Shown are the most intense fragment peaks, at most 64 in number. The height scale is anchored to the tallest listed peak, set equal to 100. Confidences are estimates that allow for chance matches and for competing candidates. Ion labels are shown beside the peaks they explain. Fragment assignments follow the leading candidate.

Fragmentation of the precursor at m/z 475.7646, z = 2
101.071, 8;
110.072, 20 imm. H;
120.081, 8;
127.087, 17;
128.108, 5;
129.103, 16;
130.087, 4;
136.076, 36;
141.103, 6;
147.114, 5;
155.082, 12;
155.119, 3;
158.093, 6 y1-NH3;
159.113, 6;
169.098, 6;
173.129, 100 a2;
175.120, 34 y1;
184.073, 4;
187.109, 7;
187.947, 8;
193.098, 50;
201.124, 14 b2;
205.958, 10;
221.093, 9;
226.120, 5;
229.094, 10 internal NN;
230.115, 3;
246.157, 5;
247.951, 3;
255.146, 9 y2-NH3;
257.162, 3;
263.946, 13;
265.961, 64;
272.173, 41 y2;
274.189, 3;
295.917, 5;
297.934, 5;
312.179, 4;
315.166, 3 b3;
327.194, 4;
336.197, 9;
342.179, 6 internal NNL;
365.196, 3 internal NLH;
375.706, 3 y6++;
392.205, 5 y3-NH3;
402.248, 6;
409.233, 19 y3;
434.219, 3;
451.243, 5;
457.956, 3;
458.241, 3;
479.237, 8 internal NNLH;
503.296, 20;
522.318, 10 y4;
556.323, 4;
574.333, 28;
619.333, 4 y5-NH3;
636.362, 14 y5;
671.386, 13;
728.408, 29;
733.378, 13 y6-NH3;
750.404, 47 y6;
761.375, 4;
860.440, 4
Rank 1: TVNNLHPR (very strong)
Modifications: none; Elemental formula: C40H67N15O12; Precursor mass error: +5.6 ppm; Bond coverage: 6 of 7; From protein: Polymerase delta-interacting protein 3 (POLDIP3, Q9BY77); Protein positions: 283-290; Protein's organism: Homo sapiens; Residues whose order the peaks leave open: T1-V2

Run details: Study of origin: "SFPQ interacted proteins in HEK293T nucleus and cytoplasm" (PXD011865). Species of origin: Homo sapiens. The study examines how the splicing factor SFPQ supports EMCV replication, including its relocation to the cytoplasm and interaction with ribosomal proteins. Endogenous SFPQ was immunoprecipitated from nuclear and cytoplasmic fractions of HEK293T cells, and interacting proteins were identified by mass spectrometry. Sample details: strain: HEK293T; material: cytoplasmic fraction; extract: anti-SFPQ immunoprecipitation. Digestion of the proteins employed trypsin. Mass spectrometer: LTQ Orbitrap Elite. Fragmentation method: HCD.